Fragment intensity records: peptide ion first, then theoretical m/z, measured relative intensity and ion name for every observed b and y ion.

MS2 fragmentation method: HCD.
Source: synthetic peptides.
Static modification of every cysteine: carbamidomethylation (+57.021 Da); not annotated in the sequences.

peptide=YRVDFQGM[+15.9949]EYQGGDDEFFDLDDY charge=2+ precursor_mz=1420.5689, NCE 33
m/z: 534.267 abundance: 1.00 id: b4
m/z: 809.394 abundance: 0.96 id: b6
m/z: 1433.615 abundance: 0.73 id: b11
m/z: 1142.494 abundance: 0.65 id: b9
m/z: 866.416 abundance: 0.42 id: b7
m/z: 182.081 abundance: 0.39 id: y1
m/z: 297.108 abundance: 0.38 id: y2
m/z: 1013.451 abundance: 0.36 id: b8
m/z: 1305.557 abundance: 0.30 id: b10

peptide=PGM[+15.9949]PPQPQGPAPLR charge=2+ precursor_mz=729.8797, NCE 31
m/z: 579.325 abundance: 1.00 id: y11^2
m/z: 302.117 abundance: 0.51 id: b3
m/z: 1157.643 abundance: 0.45 id: y11
m/z: 835.478 abundance: 0.42 id: y8
m/z: 175.119 abundance: 0.33 id: y1
m/z: 1060.590 abundance: 0.22 id: y10
m/z: 155.081 abundance: 0.15 id: b2
m/z: 399.170 abundance: 0.09 id: b4
m/z: 610.367 abundance: 0.09 id: y6
m/z: 553.346 abundance: 0.05 id: y5
m/z: 530.799 abundance: 0.04 id: y10^2
m/z: 963.537 abundance: 0.04 id: y9
m/z: 496.222 abundance: 0.03 id: b5
m/z: 288.203 abundance: 0.03 id: y2
m/z: 652.843 abundance: 0.02 id: y12^2
m/z: 624.281 abundance: 0.02 id: b6
m/z: 482.272 abundance: 0.02 id: y9^2
m/z: 418.243 abundance: 0.01 id: y8^2
m/z: 849.392 abundance: 0.01 id: b8
m/z: 1284.641 abundance: 0.01 id: b13
m/z: 738.426 abundance: 0.01 id: y7

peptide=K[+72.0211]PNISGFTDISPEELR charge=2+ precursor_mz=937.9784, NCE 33
m/z: 1350.654 abundance: 1.00 id: y12
m/z: 412.219 abundance: 0.55 id: b3
m/z: 1263.622 abundance: 0.45 id: y11
m/z: 843.457 abundance: 0.33 id: y7
m/z: 730.373 abundance: 0.29 id: y6
m/z: 1059.532 abundance: 0.28 id: y9
m/z: 298.176 abundance: 0.27 id: b2
m/z: 643.341 abundance: 0.22 id: y5
m/z: 525.303 abundance: 0.19 id: b4
m/z: 1463.738 abundance: 0.19 id: y13
m/z: 288.203 abundance: 0.17 id: y2
m/z: 1206.600 abundance: 0.17 id: y10
m/z: 1577.781 abundance: 0.17 id: y14
m/z: 175.119 abundance: 0.17 id: y1
m/z: 958.484 abundance: 0.16 id: y8
m/z: 1674.833 abundance: 0.08 id: y15
m/z: 612.335 abundance: 0.07 id: b5
m/z: 417.246 abundance: 0.07 id: y3
m/z: 837.920 abundance: 0.06 id: y15^2
m/z: 1032.500 abundance: 0.04 id: b9
m/z: 917.473 abundance: 0.03 id: b8
m/z: 573.295 abundance: 0.03 id: b10^2
m/z: 669.357 abundance: 0.02 id: b6
m/z: 1145.584 abundance: 0.02 id: b10

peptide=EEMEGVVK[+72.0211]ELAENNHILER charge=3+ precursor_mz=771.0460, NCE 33
m/z: 175.119 abundance: 1.00 id: y1
m/z: 259.092 abundance: 0.57 id: b2
m/z: 1095.554 abundance: 0.33 id: y9
m/z: 1337.681 abundance: 0.32 id: y11
m/z: 1208.638 abundance: 0.29 id: y10
m/z: 1024.517 abundance: 0.22 id: y8
m/z: 895.474 abundance: 0.22 id: y7
m/z: 530.330 abundance: 0.21 id: y4
m/z: 417.246 abundance: 0.21 id: y3
m/z: 818.936 abundance: 0.19 id: y13^2
m/z: 769.402 abundance: 0.19 id: y12^2
m/z: 896.981 abundance: 0.17 id: y15^2
m/z: 304.162 abundance: 0.15 id: y2

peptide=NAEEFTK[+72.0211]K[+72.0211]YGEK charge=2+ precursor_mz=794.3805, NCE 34
m/z: 496.240 abundance: 1.00 id: y4
m/z: 997.520 abundance: 0.97 id: y7
m/z: 696.356 abundance: 0.93 id: y5
m/z: 1144.589 abundance: 0.93 id: y8
m/z: 186.087 abundance: 0.90 id: b2
m/z: 315.130 abundance: 0.67 id: b3
m/z: 896.472 abundance: 0.67 id: y6
m/z: 1273.631 abundance: 0.62 id: y9
m/z: 333.177 abundance: 0.60 id: y3
m/z: 1402.674 abundance: 0.41 id: y10
m/z: 147.113 abundance: 0.23 id: y1
m/z: 444.173 abundance: 0.17 id: b4
m/z: 276.155 abundance: 0.08 id: y2
m/z: 572.798 abundance: 0.05 id: y8^2
m/z: 499.264 abundance: 0.05 id: y7^2
m/z: 591.241 abundance: 0.04 id: b5
m/z: 1473.711 abundance: 0.03 id: y11
m/z: 448.740 abundance: 0.02 id: y6^2
m/z: 692.289 abundance: 0.02 id: b6
m/z: 892.405 abundance: 0.01 id: b7

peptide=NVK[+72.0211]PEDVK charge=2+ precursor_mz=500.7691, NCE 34
m/z: 587.304 abundance: 1.00 id: y5
m/z: 787.420 abundance: 0.75 id: y6
m/z: 147.113 abundance: 0.72 id: y1
m/z: 246.181 abundance: 0.60 id: y2
m/z: 414.235 abundance: 0.29 id: b3
m/z: 214.119 abundance: 0.19 id: b2
m/z: 361.208 abundance: 0.13 id: y3
m/z: 490.251 abundance: 0.07 id: y4
m/z: 394.213 abundance: 0.06 id: y6^2
m/z: 443.748 abundance: 0.03 id: y7^2
m/z: 886.488 abundance: 0.02 id: y7
m/z: 256.147 abundance: 0.01 id: b4^2

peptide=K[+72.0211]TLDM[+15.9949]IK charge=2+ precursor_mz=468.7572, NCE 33
m/z: 736.391 abundance: 1.00 id: y6
m/z: 635.343 abundance: 0.93 id: y5
m/z: 522.259 abundance: 0.37 id: y4
m/z: 147.113 abundance: 0.35 id: y1
m/z: 302.171 abundance: 0.31 id: b2
m/z: 407.232 abundance: 0.29 id: y3
m/z: 260.197 abundance: 0.21 id: y2
m/z: 530.282 abundance: 0.14 id: b4
m/z: 415.255 abundance: 0.06 id: b3
m/z: 677.317 abundance: 0.05 id: b5
m/z: 339.162 abundance: 0.03 id: b5^2

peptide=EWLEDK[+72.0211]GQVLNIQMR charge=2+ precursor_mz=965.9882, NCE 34
m/z: 1058.578 abundance: 1.00 id: y9
m/z: 774.429 abundance: 0.52 id: y6
m/z: 1373.721 abundance: 0.46 id: y11
m/z: 661.345 abundance: 0.42 id: y5
m/z: 1258.694 abundance: 0.42 id: y10
m/z: 1502.763 abundance: 0.40 id: y12
m/z: 316.129 abundance: 0.38 id: b2
m/z: 873.497 abundance: 0.35 id: y7
m/z: 434.218 abundance: 0.29 id: y3
m/z: 175.119 abundance: 0.20 id: y1
m/z: 1001.556 abundance: 0.20 id: y8
m/z: 1615.847 abundance: 0.19 id: y13
m/z: 547.302 abundance: 0.15 id: y4
m/z: 306.159 abundance: 0.13 id: y2
m/z: 429.213 abundance: 0.08 id: b3
m/z: 873.399 abundance: 0.03 id: b6
m/z: 1157.547 abundance: 0.02 id: b9
m/z: 579.277 abundance: 0.01 id: b9^2

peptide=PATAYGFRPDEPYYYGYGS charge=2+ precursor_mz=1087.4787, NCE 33
m/z: 1076.516 abundance: 1.00 id: b10
m/z: 1205.559 abundance: 0.86 id: b11
m/z: 169.097 abundance: 0.66 id: b2
m/z: 1465.675 abundance: 0.59 id: b13
m/z: 270.145 abundance: 0.53 id: b3
m/z: 864.436 abundance: 0.49 id: b8
m/z: 651.809 abundance: 0.40 id: b12^2
m/z: 1628.738 abundance: 0.36 id: b14
m/z: 341.182 abundance: 0.35 id: b4
m/z: 733.341 abundance: 0.29 id: b13^2
m/z: 603.283 abundance: 0.28 id: b11^2
m/z: 326.135 abundance: 0.23 id: y3
m/z: 163.071 abundance: 0.19 id: y2
m/z: 1670.712 abundance: 0.18 id: y14
m/z: 546.219 abundance: 0.18 id: y5
m/z: 504.245 abundance: 0.16 id: b5
m/z: 1848.823 abundance: 0.15 id: b16
m/z: 383.156 abundance: 0.12 id: y4
m/z: 1791.801 abundance: 0.12 id: b15
m/z: 1833.776 abundance: 0.09 id: y15
m/z: 814.873 abundance: 0.09 id: b14^2
m/z: 538.762 abundance: 0.07 id: b10^2
m/z: 708.335 abundance: 0.06 id: b7
m/z: 561.267 abundance: 0.06 id: b6
m/z: 1302.611 abundance: 0.06 id: b12
m/z: 969.399 abundance: 0.05 id: y8
m/z: 1613.691 abundance: 0.04 id: y13
m/z: 1904.813 abundance: 0.04 id: y16
m/z: 961.489 abundance: 0.02 id: b9
m/z: 106.050 abundance: 0.02 id: y1

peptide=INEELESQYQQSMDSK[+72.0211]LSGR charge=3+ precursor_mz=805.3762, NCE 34
m/z: 1052.504 abundance: 1.00 id: y9
m/z: 834.432 abundance: 0.79 id: y7
m/z: 719.405 abundance: 0.66 id: y6
m/z: 319.172 abundance: 0.58 id: y3
m/z: 1180.563 abundance: 0.53 id: y10
m/z: 965.472 abundance: 0.52 id: y8
m/z: 432.257 abundance: 0.44 id: y4
m/z: 486.219 abundance: 0.40 id: b4
m/z: 232.140 abundance: 0.29 id: y2
m/z: 228.134 abundance: 0.28 id: b2
m/z: 175.119 abundance: 0.22 id: y1
m/z: 1308.621 abundance: 0.19 id: y11
m/z: 632.373 abundance: 0.18 id: y5
m/z: 357.177 abundance: 0.18 id: b3
m/z: 728.346 abundance: 0.12 id: b6
m/z: 599.304 abundance: 0.12 id: b5
m/z: 943.437 abundance: 0.09 id: b8
m/z: 1471.685 abundance: 0.09 id: y12
m/z: 1106.500 abundance: 0.05 id: b9
m/z: 908.413 abundance: 0.02 id: y15^2
m/z: 1686.775 abundance: 0.02 id: y14
m/z: 316.690 abundance: 0.02 id: y5^2
m/z: 1234.559 abundance: 0.02 id: b10
m/z: 815.378 abundance: 0.02 id: b7